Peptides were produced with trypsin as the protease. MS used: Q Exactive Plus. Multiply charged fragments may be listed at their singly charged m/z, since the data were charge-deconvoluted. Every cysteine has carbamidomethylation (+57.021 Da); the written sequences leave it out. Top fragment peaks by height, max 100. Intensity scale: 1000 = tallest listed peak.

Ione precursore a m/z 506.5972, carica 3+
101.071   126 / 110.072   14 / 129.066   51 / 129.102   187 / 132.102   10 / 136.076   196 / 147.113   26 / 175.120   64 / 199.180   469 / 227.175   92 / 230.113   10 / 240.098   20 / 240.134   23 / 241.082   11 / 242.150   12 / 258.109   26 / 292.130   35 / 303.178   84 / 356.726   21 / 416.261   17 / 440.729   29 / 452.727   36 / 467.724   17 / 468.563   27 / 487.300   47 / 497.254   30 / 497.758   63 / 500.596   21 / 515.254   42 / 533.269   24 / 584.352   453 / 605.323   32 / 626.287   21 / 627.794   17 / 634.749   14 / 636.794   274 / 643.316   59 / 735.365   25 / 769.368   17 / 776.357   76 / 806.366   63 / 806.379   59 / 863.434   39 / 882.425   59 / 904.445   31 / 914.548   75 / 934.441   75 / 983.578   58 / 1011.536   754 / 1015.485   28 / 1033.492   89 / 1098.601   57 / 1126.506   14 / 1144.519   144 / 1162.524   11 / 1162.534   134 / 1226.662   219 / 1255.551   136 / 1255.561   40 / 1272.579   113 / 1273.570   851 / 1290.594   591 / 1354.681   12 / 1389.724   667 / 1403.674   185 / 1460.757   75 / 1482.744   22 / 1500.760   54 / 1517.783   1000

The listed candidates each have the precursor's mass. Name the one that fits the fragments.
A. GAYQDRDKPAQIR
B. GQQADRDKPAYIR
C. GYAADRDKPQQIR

A: GAYQDRDKPAQIR. Matches (b and y ions) = 14 for A, 2 for B and 5 for C.

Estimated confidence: firm
Peak labels:
mz,ion
175.12,y1
416.26,y3
487.30,y4
584.35,y5
356.73,y6 2+
983.58,y8
1098.60,y9
1226.66,y10
1389.72,y11
1460.76,y12
129.07,b2
292.13,b3
934.44,b8
467.72,b8 2+
605.32,y10-NH3 2+
101.07,a2
500.60,prec-H2O 3+
1517.78,prec
136.08,Y immonium